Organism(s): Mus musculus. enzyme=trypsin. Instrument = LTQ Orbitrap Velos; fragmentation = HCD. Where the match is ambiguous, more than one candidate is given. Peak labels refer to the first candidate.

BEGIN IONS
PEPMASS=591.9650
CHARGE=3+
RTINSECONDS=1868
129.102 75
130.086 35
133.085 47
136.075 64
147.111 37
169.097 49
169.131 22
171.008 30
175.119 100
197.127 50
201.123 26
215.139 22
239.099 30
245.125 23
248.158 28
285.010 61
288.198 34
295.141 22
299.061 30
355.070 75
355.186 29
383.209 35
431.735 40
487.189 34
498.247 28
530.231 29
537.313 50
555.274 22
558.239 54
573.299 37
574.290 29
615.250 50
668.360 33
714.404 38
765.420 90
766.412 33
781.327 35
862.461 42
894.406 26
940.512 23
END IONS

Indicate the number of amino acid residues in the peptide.
Number of residues: 17.

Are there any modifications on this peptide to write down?
None to report.

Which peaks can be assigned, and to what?
147.111 y(1)+ +K, 248.158 y(2)+ +T, 498.247 y(4)+ +SY, 668.360 y(6)+ +AV, 765.420 y(7)+ +P, 383.209 y(7)++, 862.461 y(8)+ +P, 431.735 y(8)++, 487.189 b(4)+, 558.239 b(5)+ +A, 615.250 b(6)+ +G, 129.102 y(1)-H2O+, 130.086 y(1)-NH3+, 781.327 b(8)-H2O+, 894.406 b(9)-H2O+, 530.231 a(5)+, 136.075 imm Y

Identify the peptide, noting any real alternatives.
1. FSDHAGPSIPPAVSYTK (prob. 99%)

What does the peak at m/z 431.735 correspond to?
Identity of m/z 431.735: y(8)++ - the last 8 residues (PPAVSYTK), charge 2+.